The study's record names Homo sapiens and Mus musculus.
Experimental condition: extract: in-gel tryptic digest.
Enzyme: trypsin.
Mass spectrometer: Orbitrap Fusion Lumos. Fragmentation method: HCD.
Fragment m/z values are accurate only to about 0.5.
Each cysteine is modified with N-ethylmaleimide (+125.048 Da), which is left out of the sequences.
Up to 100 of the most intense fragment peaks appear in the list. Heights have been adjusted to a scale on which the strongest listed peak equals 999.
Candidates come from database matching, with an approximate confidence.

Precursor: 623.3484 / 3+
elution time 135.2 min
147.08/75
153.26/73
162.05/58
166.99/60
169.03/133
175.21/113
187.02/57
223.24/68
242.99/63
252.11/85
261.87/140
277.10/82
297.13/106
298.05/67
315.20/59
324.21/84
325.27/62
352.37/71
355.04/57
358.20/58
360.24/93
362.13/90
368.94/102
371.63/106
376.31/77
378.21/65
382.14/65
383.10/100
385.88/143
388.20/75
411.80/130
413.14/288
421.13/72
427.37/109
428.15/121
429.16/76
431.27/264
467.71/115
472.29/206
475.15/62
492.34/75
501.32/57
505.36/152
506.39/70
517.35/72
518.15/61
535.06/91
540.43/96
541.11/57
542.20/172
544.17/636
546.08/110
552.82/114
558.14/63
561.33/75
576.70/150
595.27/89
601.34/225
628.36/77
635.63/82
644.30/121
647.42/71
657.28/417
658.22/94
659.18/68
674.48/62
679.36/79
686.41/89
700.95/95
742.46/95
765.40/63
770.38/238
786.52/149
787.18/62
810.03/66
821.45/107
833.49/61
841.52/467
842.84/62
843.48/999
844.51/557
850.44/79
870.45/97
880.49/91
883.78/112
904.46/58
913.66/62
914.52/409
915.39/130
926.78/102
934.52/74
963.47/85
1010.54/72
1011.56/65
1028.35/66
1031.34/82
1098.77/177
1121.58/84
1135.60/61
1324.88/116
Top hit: [Acetyl]-MADAIILAIAGGQELLAR
Confidence: 75%
Marked peaks:
mz,ion
175.21,y1
360.24,b3
413.14,b4-H2O
431.27,b4
472.29,y4
542.20,b11²⁺
544.17,b5
561.33,b12-H2O²⁺
601.34,y5
657.28,b6
658.22,b6+i
742.46,a7
770.38,b7
786.52,y7
841.52,b8
843.48,y8
844.51,y8+i
914.52,y9
915.39,y9+i
1098.77,y11
1121.58,b12-H2O
1324.88,y13